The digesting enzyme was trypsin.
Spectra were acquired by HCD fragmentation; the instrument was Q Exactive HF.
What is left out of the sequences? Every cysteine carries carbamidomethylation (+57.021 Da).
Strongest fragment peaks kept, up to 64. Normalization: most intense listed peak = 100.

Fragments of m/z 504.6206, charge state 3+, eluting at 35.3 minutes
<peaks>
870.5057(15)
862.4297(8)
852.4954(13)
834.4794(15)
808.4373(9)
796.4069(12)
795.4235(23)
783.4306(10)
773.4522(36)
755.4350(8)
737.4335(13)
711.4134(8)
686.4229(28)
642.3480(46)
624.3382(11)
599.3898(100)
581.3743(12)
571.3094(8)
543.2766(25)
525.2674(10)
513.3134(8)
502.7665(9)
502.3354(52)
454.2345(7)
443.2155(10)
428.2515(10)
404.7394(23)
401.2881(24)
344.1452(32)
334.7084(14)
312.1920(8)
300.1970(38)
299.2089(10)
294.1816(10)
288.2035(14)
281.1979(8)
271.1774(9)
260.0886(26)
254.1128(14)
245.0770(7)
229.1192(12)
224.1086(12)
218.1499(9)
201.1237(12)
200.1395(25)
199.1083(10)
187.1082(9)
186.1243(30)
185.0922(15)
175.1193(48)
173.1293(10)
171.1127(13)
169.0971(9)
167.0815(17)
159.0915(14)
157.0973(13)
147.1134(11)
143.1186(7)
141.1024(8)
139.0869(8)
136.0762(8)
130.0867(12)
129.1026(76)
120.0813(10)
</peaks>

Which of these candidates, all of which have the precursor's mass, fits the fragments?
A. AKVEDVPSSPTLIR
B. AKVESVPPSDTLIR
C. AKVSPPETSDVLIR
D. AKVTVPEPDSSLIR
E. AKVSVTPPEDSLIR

Best fit: A
Matches (b and y ions) = 14 for A, 9 for B, 5 for C, 5 for D and 5 for E.

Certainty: near certain
Fragment matches: b(3)-H2O^2 (141.1024) | int(PS-CO) (157.0973) | int(PS-H2O) (167.0815) | int(PT-CO) (171.1127) | y(1) (175.1193) | int(PS) (185.0922) | int(PT) (199.1083) | b(2) (200.1395) | int(VE-CO) (201.1237) | int(VE) (229.1192) | int(ED) (245.0770) | y(2)-NH3 (271.1774) | b(3)-H2O (281.1979) | y(2) (288.2035) | int(PTL-H2O) (294.1816) | b(3) (299.2089) | y(5)^2 (300.1970) | int(PTL) (312.1920) | y(6)-H2O^2 (334.7084) | int(VED) (344.1452) | y(3) (401.2881) | b(4) (428.2515) | int(VEDV) (443.2155) | y(4) (502.3354) | b(5)-H2O (525.2674) | b(5) (543.2766) | y(5)-H2O (581.3743) | y(5) (599.3898) | b(6)-H2O (624.3382) | b(6) (642.3480) | y(6) (686.4229) | y(7)-H2O (755.4350) | y(7) (773.4522) | y(8)-H2O (852.4954) | y(8) (870.5057)